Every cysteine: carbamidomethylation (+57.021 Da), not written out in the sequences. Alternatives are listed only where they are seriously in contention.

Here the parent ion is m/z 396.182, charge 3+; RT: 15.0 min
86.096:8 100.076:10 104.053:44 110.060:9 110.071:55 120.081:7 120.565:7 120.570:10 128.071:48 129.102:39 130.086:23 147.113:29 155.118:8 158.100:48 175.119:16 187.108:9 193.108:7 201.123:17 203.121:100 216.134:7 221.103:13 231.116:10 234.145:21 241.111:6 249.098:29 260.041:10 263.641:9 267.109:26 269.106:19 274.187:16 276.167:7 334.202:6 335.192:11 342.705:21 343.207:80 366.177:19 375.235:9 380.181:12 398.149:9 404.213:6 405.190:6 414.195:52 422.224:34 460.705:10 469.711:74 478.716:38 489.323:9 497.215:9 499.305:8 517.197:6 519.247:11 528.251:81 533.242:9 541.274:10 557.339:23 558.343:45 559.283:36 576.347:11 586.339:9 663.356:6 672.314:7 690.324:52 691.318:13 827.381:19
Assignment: MVEHMHSTSK
Reliability: 0.99
PTMs: none
Elemental formula: C48H79N15O16S2
Explained intensity: 62%
Cleavages seen: 9 of 9
Neutral mass: 1185.524 Da
Assigned peaks:
86.096 8 ?
100.076 10 ?
104.053 44 Imm-M
110.060 9 ?
110.071 55 Imm-H
120.081 7 ?
120.565 7 ?
120.570 10 ?
128.071 48 ?
129.102 39 y1-H2O
130.086 23 y1-NH3
147.113 29 y1
155.118 8 ?
158.100 48 ?
175.119 16 ?
187.108 9 ?
193.108 7 ?
201.123 17 ?
203.121 100 a2
216.134 7 y2-H2O
221.103 13 ?
231.116 10 b2
234.145 21 y2
241.111 6 int. HM-CO
249.098 29 int. EH-H2O
260.041 10 ?
263.641 9 ?
267.109 26 int. EH
269.106 19 int. HM
274.187 16 ?
276.167 7 ?
334.202 6 ?
335.192 11 y3
342.705 21 ?
343.207 80 ?
366.177 19 int. VEH
375.235 9 ?
380.181 12 ?
398.149 9 int. EHM
404.213 6 y4-H2O
405.190 6 y7-H2O(2+)
414.195 52 y7(2+)
422.224 34 y4
460.705 10 ?
469.711 74 y8-H2O(2+)
478.716 38 y8(2+)
489.323 9 ?
497.215 9 b4
499.305 8 ?
517.197 6 ?
519.247 11 y9-H2O(2+)
528.251 81 y9(2+)
533.242 9 ?
541.274 10 y5-H2O
557.339 23 ?
558.343 45 ?
559.283 36 y5
576.347 11 ?
586.339 9 ?
663.356 6 ?
672.314 7 y6-H2O
690.324 52 y6
691.318 13 ?
827.381 19 y7

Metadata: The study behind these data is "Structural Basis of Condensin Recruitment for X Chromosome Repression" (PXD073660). The sample originates from Caenorhabditis elegans. Experimental condition: treatment: BS3 cross-linking; dose: 0.5 mM BS3; extract: in-gel trypsin digest of cross-linked bands. The protein sample was treated with trypsin for digestion. Acquisition instrument: Orbitrap Ascend.